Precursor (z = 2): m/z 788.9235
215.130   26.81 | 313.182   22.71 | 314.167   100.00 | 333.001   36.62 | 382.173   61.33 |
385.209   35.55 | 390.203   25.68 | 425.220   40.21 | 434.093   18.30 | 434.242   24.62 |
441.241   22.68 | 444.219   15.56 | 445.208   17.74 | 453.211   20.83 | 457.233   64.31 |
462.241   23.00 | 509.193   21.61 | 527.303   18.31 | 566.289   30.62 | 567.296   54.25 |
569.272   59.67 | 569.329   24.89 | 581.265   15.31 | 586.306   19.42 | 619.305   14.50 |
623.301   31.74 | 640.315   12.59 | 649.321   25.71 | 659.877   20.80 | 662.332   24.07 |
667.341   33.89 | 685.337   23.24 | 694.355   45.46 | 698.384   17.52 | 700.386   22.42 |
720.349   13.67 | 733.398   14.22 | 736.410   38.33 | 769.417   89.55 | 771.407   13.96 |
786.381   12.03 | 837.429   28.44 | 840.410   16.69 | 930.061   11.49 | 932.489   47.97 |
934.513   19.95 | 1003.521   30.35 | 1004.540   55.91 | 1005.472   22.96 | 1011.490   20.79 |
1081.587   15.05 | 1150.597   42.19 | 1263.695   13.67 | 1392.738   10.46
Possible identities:
#1 ALEIFAYALQYFK - 99%
PTMs: none
Chemical formula: C79H113N15O19
Theoretical neutral mass: 1575.8337 Da
Mass error: -0.8 ppm
Matched intensity: 35%
Source protein: Heat shock 70 kDa protein 12A (Hspa12a, Q8K0U4)
Location: 165-177
Protein's organism: Mus musculus
Neutral mass: 1575.832 Da
Annotated peaks:
215.130   26.81 ? | 313.182   22.71 ? | 314.167   100.00 b3 | 333.001   36.62 ? | 382.173   61.33 internal-FAY |
385.209   35.55 y6 2+ | 390.203   25.68 internal-EIF | 425.220   40.21 ? | 434.093   18.30 ? | 434.242   24.62 ? |
441.241   22.68 ? | 444.219   15.56 ? | 445.208   17.74 ? | 453.211   20.83 internal-FAYA | 457.233   64.31 ? |
462.241   23.00 ? | 509.193   21.61 ? | 527.303   18.31 ? | 566.289   30.62 ? | 567.296   54.25 y9-NH3 2+ |
569.272   59.67 ? | 569.329   24.89 ? | 581.265   15.31 ? | 586.306   19.42 ? | 619.305   14.50 ? |
623.301   31.74 ? | 640.315   12.59 ? | 649.321   25.71 ? | 659.877   20.80 ? | 662.332   24.07 ? |
667.341   33.89 ? | 685.337   23.24 ? | 694.355   45.46 ? | 698.384   17.52 y5 | 700.386   22.42 ? |
720.349   13.67 ? | 733.398   14.22 ? | 736.410   38.33 ? | 769.417   89.55 y6 | 771.407   13.96 ? |
786.381   12.03 ? | 837.429   28.44 ? | 840.410   16.69 ? | 930.061   11.49 ? | 932.489   47.97 y7 |
934.513   19.95 ? | 1003.521   30.35 y8 | 1004.540   55.91 ? | 1005.472   22.96 ? | 1011.490   20.79 ? |
1081.587   15.05 ? | 1150.597   42.19 y9 | 1263.695   13.67 y10 | 1392.738   10.46 y11

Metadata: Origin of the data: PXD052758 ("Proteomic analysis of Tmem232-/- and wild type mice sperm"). Species of origin: Mus musculus. The sample: material: sperm from caudal epididymis; time: 8 weeks old; multiplexed genotypes: Tmem232 knockout and wild type. Digested with trypsin. Tandem mass spectra were obtained on timsTOF Pro. Peaks come from MaxQuant's processed lists, in which most multiply charged fragments are given as 1+.